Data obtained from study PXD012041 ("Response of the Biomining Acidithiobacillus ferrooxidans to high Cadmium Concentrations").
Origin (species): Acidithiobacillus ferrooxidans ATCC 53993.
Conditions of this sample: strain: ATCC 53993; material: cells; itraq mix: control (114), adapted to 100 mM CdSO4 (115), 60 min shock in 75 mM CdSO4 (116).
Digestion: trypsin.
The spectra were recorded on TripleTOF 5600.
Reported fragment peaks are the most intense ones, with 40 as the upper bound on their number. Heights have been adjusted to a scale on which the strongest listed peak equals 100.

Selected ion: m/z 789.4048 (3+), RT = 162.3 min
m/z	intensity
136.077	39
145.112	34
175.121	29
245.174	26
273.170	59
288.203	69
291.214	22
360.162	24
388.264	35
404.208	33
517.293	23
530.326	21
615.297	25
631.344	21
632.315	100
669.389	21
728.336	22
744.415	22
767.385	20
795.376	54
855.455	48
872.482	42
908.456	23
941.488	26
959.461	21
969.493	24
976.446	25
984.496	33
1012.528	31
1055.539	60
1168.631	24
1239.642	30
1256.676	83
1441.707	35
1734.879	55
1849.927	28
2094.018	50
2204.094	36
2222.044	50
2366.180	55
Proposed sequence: [+144.1021]-QMLDYLSDALAEGERIEIR (prob. 99%)
Theoretical neutral mass: 2365.2069 Da | Mass error: -6.1 ppm | Explained intensity: 70% | Residues the ladder does not order: S7-D8, A9-E12, G13-R15, I16-E17
Fragment matches: imm. Y 136.077, y1 175.121, a1 245.174, b1 273.170, y2 288.203, b2 404.208, b3 517.293, y4 530.326, b4-NH3 615.297, b4 632.315, y5-NH3 669.389, a5 767.385, b5 795.376, y7-NH3 855.455, y7 872.482, b6 908.456, y8-NH3 984.496, y9-NH3 1055.539, y10-NH3 1168.631, y11-NH3 1239.642, y11 1256.676, y13-NH3 1441.707, y15 1734.879, y16 1849.927, y18 2094.018